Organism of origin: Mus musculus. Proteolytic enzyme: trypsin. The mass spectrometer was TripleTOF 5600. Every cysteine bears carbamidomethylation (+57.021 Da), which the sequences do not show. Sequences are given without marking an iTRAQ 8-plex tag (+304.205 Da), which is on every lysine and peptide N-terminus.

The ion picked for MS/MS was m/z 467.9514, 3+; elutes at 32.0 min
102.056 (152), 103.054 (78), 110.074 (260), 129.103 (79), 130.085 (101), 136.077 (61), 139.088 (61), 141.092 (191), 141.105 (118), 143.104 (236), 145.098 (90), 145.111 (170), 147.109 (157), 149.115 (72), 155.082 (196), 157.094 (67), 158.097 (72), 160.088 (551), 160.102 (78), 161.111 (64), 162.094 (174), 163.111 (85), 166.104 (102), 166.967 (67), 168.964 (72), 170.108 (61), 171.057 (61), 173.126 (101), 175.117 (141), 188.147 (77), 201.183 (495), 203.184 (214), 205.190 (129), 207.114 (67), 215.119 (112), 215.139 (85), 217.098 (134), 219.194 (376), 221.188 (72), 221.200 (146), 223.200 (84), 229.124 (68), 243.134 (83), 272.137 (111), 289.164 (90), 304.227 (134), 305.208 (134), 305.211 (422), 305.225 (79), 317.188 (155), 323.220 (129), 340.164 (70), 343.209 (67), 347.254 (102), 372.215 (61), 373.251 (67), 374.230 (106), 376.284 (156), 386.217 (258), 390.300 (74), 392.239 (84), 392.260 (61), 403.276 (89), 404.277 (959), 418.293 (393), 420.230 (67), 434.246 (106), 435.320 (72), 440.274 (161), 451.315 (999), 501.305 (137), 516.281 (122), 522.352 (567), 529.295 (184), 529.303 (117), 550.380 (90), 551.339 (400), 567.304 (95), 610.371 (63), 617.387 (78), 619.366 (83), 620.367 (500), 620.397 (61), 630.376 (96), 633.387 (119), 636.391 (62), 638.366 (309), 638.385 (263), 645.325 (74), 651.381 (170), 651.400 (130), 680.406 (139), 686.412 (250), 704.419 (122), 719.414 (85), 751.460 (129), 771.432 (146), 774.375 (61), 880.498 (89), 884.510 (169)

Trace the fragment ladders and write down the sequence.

Charge 3+ and m/z 467.9514 put the neutral mass of the precursor at 1400.832 Da.

The y series is read from the C-terminus and starts from water plus a proton (19.018):
y1 451.315: +432.297 = K(+304.21)
y2 522.352: +71.037 = A
y3 651.400: +129.048 = E
The whole peptide (MH+) lies 750.44 above the last y ion, matching residues not identified by this step

b series, read from the N-terminus, starting from a proton (1.007):
b1 404.277: +403.270 = V with the terminal +304.21
b2 551.339: +147.062 = F
b3 638.385: +87.046 = S
b4 751.460: +113.075 = L/I
b5 880.498: +129.038 = E
Taking water and the last b ion from MH+ leaves 503.33 = perhaps A + K(+304.21) (order unknown)

For the matched peptide, VFSLEAK, the calculated mass is 1400.849 Da. Caveat: nothing in these steps tells L from I.

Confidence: firm, 99%
Annotation: {"whole tag": 305.211, "y4-17^2+": 374.230, "a1": 376.284, "b1": 404.277, "y1": 451.315, "y2": 522.352, "b2": 551.339, "a3": 610.371, "b3-18": 620.367, "y3-18": 633.387, "b3": 638.385, "y3": 651.400, "b4": 751.460, "b5": 880.498}